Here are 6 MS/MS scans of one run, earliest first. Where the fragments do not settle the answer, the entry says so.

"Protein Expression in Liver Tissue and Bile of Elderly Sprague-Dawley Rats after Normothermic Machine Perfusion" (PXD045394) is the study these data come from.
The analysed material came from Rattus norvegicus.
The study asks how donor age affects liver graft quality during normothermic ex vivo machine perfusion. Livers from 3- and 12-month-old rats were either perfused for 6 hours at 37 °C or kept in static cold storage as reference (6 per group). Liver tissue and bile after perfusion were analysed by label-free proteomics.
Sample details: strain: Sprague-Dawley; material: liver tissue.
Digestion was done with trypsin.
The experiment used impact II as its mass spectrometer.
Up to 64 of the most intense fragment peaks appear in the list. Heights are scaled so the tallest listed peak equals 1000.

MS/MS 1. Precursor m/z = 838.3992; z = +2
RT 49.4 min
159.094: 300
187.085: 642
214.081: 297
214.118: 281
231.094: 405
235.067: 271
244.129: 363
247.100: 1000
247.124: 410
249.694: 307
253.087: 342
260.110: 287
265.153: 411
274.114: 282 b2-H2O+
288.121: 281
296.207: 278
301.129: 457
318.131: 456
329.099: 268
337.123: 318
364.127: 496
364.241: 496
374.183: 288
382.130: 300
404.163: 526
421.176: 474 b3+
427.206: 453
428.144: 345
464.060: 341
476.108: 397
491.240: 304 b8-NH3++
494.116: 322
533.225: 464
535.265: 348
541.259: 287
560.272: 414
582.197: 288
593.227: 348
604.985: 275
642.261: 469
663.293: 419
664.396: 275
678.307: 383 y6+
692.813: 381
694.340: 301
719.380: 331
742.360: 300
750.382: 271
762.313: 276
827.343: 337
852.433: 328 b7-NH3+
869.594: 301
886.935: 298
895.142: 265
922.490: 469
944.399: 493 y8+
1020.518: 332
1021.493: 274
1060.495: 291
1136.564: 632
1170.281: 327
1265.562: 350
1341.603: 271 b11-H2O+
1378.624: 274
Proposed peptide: QYELVVHEDMDVAK
Probability correct: 60%

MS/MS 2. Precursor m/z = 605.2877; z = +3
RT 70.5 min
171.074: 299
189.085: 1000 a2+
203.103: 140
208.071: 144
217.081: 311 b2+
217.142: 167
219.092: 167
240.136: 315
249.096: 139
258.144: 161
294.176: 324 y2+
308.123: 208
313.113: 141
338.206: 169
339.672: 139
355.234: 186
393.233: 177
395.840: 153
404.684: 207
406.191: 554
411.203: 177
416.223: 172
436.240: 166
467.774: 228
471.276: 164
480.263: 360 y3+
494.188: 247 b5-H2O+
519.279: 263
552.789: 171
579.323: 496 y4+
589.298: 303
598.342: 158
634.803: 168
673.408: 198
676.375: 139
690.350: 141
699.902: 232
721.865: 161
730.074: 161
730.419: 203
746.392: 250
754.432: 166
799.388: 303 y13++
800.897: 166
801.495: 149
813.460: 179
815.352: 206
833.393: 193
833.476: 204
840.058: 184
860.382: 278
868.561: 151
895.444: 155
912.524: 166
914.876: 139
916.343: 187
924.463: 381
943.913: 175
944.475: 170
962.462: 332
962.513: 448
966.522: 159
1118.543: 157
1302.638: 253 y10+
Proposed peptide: SEASHPPVDEWVWFK
Probability correct: 90%
Monoisotopic mass: 1812.8471 Da | Share of listed intensity explained: 23% | Backbone bonds with an ion: 5 of 14 | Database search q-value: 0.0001 | Protein's organism: Rattus norvegicus

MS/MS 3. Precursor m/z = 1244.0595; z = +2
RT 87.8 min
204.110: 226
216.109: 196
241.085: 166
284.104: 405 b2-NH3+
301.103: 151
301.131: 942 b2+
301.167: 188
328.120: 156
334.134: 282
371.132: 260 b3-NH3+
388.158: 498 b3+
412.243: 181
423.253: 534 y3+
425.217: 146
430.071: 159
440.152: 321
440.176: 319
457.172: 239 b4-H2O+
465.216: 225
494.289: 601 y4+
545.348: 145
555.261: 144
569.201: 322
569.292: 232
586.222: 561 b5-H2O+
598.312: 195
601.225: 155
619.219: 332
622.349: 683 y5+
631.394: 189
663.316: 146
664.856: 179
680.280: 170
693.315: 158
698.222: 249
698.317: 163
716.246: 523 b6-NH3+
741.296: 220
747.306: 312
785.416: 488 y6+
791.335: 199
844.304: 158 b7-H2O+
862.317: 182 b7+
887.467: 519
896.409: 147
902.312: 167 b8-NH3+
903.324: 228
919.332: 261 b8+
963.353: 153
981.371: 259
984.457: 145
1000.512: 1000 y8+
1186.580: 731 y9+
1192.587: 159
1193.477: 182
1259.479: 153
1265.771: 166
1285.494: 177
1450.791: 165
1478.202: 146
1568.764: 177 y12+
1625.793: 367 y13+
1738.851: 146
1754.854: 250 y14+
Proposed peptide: WNSSEEEGPWVWNTYQAYLK
Probability correct: 99%
Monoisotopic mass: 2486.1179 Da | Share of listed intensity explained: 50% | Backbone bonds with an ion: 11 of 19 | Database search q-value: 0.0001 | Protein's organism: Rattus norvegicus

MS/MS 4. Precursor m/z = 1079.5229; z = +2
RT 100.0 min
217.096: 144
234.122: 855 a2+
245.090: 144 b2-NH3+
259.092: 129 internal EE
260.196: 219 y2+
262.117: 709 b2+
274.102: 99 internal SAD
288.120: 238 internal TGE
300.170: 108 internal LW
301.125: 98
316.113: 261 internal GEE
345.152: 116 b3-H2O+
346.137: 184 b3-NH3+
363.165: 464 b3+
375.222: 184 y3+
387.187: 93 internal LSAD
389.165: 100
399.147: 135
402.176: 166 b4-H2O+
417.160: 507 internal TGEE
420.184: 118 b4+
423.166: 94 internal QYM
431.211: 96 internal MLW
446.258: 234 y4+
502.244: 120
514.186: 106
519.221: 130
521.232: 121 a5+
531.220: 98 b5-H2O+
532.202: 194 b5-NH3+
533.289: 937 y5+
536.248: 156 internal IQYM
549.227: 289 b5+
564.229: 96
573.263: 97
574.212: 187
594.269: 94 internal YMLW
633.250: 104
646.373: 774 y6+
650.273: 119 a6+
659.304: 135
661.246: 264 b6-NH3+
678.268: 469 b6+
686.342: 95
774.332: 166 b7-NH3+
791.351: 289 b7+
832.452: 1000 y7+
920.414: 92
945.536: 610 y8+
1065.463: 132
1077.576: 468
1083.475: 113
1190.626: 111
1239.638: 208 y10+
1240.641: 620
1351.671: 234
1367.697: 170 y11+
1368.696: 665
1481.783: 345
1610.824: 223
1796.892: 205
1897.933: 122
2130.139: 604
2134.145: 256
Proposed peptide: NFTGEEIQYMLWLSADLK
Probability correct: 99%
Monoisotopic mass: 2157.0452 Da | Share of listed intensity explained: 66% | Backbone bonds with an ion: 14 of 17 | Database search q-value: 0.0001 | Protein's organism: Rattus norvegicus

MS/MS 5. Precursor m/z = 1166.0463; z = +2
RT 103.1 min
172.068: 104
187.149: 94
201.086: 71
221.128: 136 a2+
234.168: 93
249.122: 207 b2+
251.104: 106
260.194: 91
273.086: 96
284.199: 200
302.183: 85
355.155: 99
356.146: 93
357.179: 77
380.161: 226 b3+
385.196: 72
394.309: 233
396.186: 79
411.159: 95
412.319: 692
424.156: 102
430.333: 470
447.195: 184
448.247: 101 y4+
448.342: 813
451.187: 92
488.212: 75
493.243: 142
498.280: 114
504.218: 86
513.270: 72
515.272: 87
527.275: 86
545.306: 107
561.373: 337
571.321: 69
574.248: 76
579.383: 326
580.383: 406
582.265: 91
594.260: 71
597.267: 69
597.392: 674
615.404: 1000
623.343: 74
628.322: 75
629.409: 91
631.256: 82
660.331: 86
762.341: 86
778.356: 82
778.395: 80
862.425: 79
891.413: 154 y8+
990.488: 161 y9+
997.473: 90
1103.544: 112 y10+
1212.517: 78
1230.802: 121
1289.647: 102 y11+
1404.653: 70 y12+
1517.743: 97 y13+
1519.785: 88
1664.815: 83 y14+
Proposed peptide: TFMASEFLDWLVQEGEATTR
Probability correct: 90%
Monoisotopic mass: 2330.0889 Da | Share of listed intensity explained: 14% | Backbone bonds with an ion: 10 of 19 | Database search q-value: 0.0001 | Protein's organism: Rattus norvegicus

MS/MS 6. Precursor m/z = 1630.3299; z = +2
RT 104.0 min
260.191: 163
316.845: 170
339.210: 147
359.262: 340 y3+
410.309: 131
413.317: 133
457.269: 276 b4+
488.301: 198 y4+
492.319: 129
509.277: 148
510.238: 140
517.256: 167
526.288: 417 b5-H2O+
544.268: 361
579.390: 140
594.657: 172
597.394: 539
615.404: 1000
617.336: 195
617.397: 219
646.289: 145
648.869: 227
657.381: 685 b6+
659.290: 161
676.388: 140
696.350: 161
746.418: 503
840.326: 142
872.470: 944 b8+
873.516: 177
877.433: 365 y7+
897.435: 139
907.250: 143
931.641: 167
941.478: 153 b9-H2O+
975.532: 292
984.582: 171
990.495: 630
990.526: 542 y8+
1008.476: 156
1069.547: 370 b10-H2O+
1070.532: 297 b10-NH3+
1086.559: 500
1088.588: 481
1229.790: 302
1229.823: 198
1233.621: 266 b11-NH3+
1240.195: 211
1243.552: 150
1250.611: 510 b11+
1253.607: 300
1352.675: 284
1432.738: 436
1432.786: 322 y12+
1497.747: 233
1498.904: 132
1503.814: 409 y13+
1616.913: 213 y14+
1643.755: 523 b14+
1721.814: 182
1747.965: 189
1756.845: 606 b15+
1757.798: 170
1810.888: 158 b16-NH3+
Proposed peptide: IITESLNTSQYTYEIAPVFVLMEEEVLK
Probability correct: 90%
Monoisotopic mass: 3258.6621 Da | Share of listed intensity explained: 41% | Backbone bonds with an ion: 11 of 27 | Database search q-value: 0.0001 | Protein's organism: Rattus norvegicus